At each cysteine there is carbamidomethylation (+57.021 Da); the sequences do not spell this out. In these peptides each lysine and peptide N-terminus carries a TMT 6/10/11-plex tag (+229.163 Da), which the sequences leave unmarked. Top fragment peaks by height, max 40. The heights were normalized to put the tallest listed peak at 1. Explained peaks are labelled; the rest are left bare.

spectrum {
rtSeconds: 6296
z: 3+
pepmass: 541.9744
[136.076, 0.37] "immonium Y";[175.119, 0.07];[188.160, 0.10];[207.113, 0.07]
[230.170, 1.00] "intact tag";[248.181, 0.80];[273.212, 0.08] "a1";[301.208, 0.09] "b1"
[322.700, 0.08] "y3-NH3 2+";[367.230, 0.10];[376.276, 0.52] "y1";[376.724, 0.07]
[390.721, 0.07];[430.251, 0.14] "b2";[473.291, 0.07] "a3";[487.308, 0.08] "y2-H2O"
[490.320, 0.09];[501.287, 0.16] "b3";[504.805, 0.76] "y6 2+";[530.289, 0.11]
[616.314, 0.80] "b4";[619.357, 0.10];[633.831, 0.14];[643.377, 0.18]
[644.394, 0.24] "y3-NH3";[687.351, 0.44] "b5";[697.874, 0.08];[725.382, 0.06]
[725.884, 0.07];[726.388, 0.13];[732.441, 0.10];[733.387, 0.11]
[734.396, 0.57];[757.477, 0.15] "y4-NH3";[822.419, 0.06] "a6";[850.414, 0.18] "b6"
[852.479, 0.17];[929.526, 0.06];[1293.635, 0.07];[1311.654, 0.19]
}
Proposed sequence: AEADAYIREK
Match confidence: 99%
Not ruled out: none found
Mods: only the fixed ones | Calculated mass: 1622.9034 Da | Mass error: -1.2 ppm | Share of listed intensity explained: 60% | Bond coverage: 7 of 9 | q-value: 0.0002 | From protein: Microtubule-associated protein 1B (MAP1B, P46821) | Location: 980-989 | Taxon: Homo sapiens | Observed mass: 1622.901 Da | Order not shown by the fragments: I7-E9

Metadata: The biological source of the sample is Homo sapiens. Protein digestion was performed with trypsin. For these measurements the instrument was Q Exactive and fragmentation was done by HCD.